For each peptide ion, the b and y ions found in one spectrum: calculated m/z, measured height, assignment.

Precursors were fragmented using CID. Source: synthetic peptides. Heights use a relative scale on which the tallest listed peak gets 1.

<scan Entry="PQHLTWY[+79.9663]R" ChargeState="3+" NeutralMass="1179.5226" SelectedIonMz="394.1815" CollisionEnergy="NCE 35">
<masses>175.119 182.092 209.578 226.119 238.634 289.158 302.618 353.141 363.178 382.198 409.683 418.149 476.262 478.213 503.713 542.242 577.309 604.228 705.276 818.360</masses>
<heights>0.050 0.030 0.020 0.060 0.100 0.590 0.190 0.330 0.860 0.390 0.090 0.360 0.150 0.050 0.030 0.050 0.080 1.000 0.270 0.020</heights>
<assignment>"y1" "b3 2+" "y2 2+" "b2" "b4 2+" "b5 2+" "y3 2+" "y4 2+" "b3" "b6 2+" "y5 2+" "y2" "b4" "y6 2+" "b7 2+" "y7 2+" "b5" "y3" "y4" "y5"</assignment>
</scan>

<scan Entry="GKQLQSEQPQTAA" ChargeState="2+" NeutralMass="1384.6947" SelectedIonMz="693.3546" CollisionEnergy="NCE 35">
<masses>262.140 427.266 487.251 498.759 555.325 562.788 613.312 615.310 642.357 648.831 744.352 771.400 831.384 899.458 959.443 996.511 1072.527 1124.569 1200.585</masses>
<heights>0.020 0.060 0.730 0.010 0.230 0.020 0.290 0.160 0.050 0.910 0.030 0.210 0.280 1.000 0.080 0.020 0.020 0.130 0.030</heights>
<assignment>"y3" "b4" "y5" "b9 2+" "b5" "b10 2+" "b11 2+" "y6" "b6" "b12 2+" "y7" "b7" "y8" "b8" "y9" "b9" "y10" "b10" "y11"</assignment>
</scan>

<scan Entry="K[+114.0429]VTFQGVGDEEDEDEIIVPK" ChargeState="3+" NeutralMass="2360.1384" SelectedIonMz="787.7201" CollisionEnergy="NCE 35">
<masses>244.166 342.214 343.234 388.208 437.743 443.261 456.318 523.767 529.274 569.402 588.288 590.330 593.796 652.810 658.317 698.445 710.323 718.388 744.341 774.844 775.410 813.472 822.386 832.358 874.478 886.415 896.879 931.500 942.514 953.421 959.949 1009.963 1010.473 1046.526 1057.541 1060.007 1108.024 1175.569 1186.584 1304.612 1315.626 1430.653 1487.675</masses>
<heights>0.230 0.100 0.350 0.030 0.020 0.050 0.100 0.020 0.010 0.070 0.040 0.080 0.010 0.060 0.030 0.070 0.100 0.140 0.060 0.050 0.210 0.130 0.110 0.050 0.200 0.060 0.060 0.070 0.060 0.300 0.040 0.170 0.910 0.060 0.140 1.000 0.020 0.040 0.080 0.020 0.030 0.020 0.030</heights>
<assignment>"y2" "b2" "y3" "b6 2+" "b7 2+" "b3" "y4" "b9 2+" "y9 2+" "y5" "b10 2+" "b4" "y10 2+" "b11 2+" "y11 2+" "y6" "b12 2+" "b5" "y13 2+" "b13 2+" "b6" "y7" "y15 2+" "b14 2+" "b7" "y16 2+" "b15 2+" "b8" "y8" "b16 2+" "y17 2+" "b17 2+" "y18 2+" "b9" "y9" "y19 2+" "b19 2+" "b10" "y10" "b11" "y11" "y12" "y13"</assignment>
</scan>

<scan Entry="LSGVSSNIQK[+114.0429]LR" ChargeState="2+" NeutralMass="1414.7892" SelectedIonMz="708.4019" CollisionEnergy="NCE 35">
<masses>258.145 288.203 357.213 444.245 486.783 530.341 531.277 579.833 608.344 621.346 645.320 651.860 658.399 758.404 771.484 885.526 886.463 972.559 1059.591 1128.601 1158.659 1215.680 1241.685</masses>
<heights>0.060 0.200 0.130 0.050 0.070 0.580 0.090 0.110 0.370 0.020 0.080 0.490 0.750 0.150 0.270 0.300 0.170 0.460 1.000 0.160 0.010 0.040 0.210</heights>
<assignment>"b3" "y2" "b4" "b5" "y7 2+" "y3" "b6" "y9 2+" "y10 2+" "b11 2+" "b7" "y11 2+" "y4" "b8" "y5" "y6" "b9" "y7" "y8" "b10" "y9" "y10" "b11"</assignment>
</scan>

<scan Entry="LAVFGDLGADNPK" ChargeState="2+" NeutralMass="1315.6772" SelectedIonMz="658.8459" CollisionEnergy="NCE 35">
<masses>244.166 284.197 358.208 431.265 443.717 473.235 488.287 517.251 544.273 566.785 601.294 602.304 603.314 714.378 716.398 773.419 829.405 844.456 886.427 959.483 1033.495 1073.526 1132.563 1203.600</masses>
<heights>0.080 0.230 0.120 0.120 0.020 0.130 0.060 0.170 0.170 0.910 0.760 0.240 0.160 0.260 0.300 0.100 0.210 0.080 1.000 0.140 0.930 0.120 0.130 0.010</heights>
<assignment>"y2" "b3" "y3" "b4" "y9 2+" "y4" "b5" "y10 2+" "y5" "y11 2+" "y6" "y12 2+" "b6" "y7" "b7" "b8" "y8" "b9" "y9" "b10" "y10" "b11" "y11" "y12"</assignment>
</scan>

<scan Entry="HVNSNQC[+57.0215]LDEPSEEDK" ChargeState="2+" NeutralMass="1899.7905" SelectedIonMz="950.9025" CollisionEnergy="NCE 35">
<masses>351.178 391.182 520.225 534.730 552.253 607.257 680.311 704.310 832.839 833.352 840.342 877.850 882.373 953.426 1061.463 1068.453 1197.495 1221.494 1294.548 1349.553 1381.580 1463.595 1510.623 1550.628 1639.665 1664.670 1754.692 1763.739</masses>
<heights>0.020 0.040 0.040 0.020 0.040 0.050 0.110 1.000 0.030 0.590 0.100 0.010 0.050 0.020 0.130 0.790 0.740 0.160 0.010 0.040 0.040 0.060 0.080 0.110 0.080 0.410 0.090 0.020</heights>
<assignment>"b3" "y3" "y4" "b9 2+" "b5" "y5" "b6" "y6" "y14 2+" "y7" "b7" "b15 2+" "y15 2+" "b8" "y9" "b9" "b10" "y10" "b11" "y11" "b12" "y12" "b13" "y13" "b14" "y14" "b15" "y15"</assignment>
</scan>

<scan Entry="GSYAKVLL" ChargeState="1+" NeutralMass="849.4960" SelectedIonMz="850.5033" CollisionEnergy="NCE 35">
<masses>308.124 379.161 472.349 507.256 543.386 606.325 706.450 719.409</masses>
<heights>0.030 0.160 0.050 0.150 0.030 0.920 0.020 1.000</heights>
<assignment>"b3" "b4" "y4" "b5" "y5" "b6" "y6" "b7"</assignment>
</scan>

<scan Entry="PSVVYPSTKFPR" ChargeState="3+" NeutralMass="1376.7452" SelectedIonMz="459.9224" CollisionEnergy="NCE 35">
<masses>136.589 175.119 185.092 210.124 272.172 284.160 324.695 383.229 416.737 419.240 498.269 546.292 547.335 597.338 602.324 640.854 648.383 735.415 832.468 995.531</masses>
<heights>0.010 0.010 0.090 0.010 0.020 0.060 0.030 0.030 0.250 0.100 0.320 0.060 0.340 1.000 0.010 0.550 0.040 0.030 0.120 0.020</heights>
<assignment>"y2 2+" "y1" "b2" "y3 2+" "y2" "b3" "y5 2+" "b4" "y7 2+" "y3" "y8 2+" "b5" "y4" "y10 2+" "b11 2+" "y11 2+" "y5" "y6" "y7" "y8"</assignment>
</scan>

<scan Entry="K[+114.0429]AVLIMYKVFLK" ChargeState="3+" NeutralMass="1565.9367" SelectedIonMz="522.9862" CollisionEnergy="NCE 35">
<masses>157.595 253.670 260.197 263.671 314.182 317.718 385.733 399.250 407.265 413.251 464.770 467.265 506.334 526.335 531.312 577.854 580.847 627.388 634.429 639.419 654.381 662.907 710.923 770.459 797.492 928.532 933.523 1041.617 1154.701 1253.769</masses>
<heights>0.020 0.010 0.090 0.020 0.170 0.080 0.030 0.290 0.180 0.250 0.640 0.070 0.540 0.060 0.030 0.550 0.060 1.000 0.390 0.680 0.240 0.520 0.370 0.320 0.530 0.290 0.150 0.060 0.020 0.020</heights>
<assignment>"b2 2+" "y4 2+" "y2" "b4 2+" "b2" "y5 2+" "b6 2+" "y6 2+" "y3" "b3" "y7 2+" "b7 2+" "y4" "b4" "b8 2+" "y9 2+" "b9 2+" "y10 2+" "y5" "b5" "b10 2+" "y11 2+" "b11 2+" "b6" "y6" "y7" "b7" "y8" "y9" "y10"</assignment>
</scan>